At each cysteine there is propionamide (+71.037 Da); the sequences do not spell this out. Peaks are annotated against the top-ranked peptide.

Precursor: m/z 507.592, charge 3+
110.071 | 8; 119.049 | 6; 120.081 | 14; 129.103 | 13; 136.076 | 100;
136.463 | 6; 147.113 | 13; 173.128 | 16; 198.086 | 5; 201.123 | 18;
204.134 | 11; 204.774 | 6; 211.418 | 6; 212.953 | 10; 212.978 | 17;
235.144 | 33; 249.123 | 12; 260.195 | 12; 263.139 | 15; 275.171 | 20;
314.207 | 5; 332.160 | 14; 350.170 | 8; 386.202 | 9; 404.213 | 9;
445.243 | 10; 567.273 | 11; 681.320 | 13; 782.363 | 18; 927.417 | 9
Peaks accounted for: 147.113 -> y1 +K, 204.134 -> y2 +G, 275.171 -> y3 +A, 404.213 -> y4 +E, 567.273 -> y5 +Y, 681.320 -> y6 +N, 782.363 -> y7 +T, 263.139 -> b2 +YV, 350.170 -> b3 +S, 129.103 -> y1-H2O, 386.202 -> y4-H2O, 927.417 -> y8-H2O, 332.160 -> b3-H2O, 445.243 -> b4-H2O, 235.144 -> a2, 173.128 -> internal SL-CO, 201.123 -> internal SL, 314.207 -> internal SLI, 136.076 -> Imm-Y
Best hit: YVSLIYTNYEAGK - very high
Modified residues: none | Elemental formula: C71H105N15O22 | Matched intensity: 77% | Backbone bonds with an ion: 9 of 12 | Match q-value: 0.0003 | Order not shown by the fragments: Y1-V2, L4-Y6

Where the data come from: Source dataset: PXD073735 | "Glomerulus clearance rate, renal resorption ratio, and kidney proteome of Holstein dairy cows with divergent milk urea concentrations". The analysed material came from Bos taurus. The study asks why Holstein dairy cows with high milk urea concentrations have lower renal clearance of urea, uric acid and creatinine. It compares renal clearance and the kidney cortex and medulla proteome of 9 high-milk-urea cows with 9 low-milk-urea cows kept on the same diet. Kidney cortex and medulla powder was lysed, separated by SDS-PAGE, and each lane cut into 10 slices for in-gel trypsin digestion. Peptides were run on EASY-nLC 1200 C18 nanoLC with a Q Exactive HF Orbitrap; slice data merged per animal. Sample conditions: strain: German Holstein; material: kidney cortex and medulla; medium: total mixed ration, 15% crude protein. Digestion: trypsin. Which instrument? Q Exactive HF.